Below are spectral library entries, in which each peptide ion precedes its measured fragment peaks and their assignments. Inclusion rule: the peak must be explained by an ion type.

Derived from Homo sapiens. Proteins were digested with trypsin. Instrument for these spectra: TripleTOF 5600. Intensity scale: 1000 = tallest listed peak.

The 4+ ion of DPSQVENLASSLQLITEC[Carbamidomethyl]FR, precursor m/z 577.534
```text
86.09; I=829 [immonium L/I]
120.08; I=116 [immonium F]
242.15; I=191 [LQ internal]
300.12; I=139 [b3]
410.16; I=226 [b4-H2O]
428.17; I=375 [b4]
465.19; I=174 [y3-NH3]
482.22; I=551 [y3]
527.24; I=466 [b5]
611.27; I=300 [y4]
656.29; I=382 [b6]
712.32; I=916 [y5]
752.32; I=144 [b7-H2O]
770.34; I=630 [b7]
825.40; I=1000 [y6]
883.42; I=466 [b8]
938.49; I=469 [y7]
1049.51; I=164 [y8-NH3]
```
Posterior probability: 0.99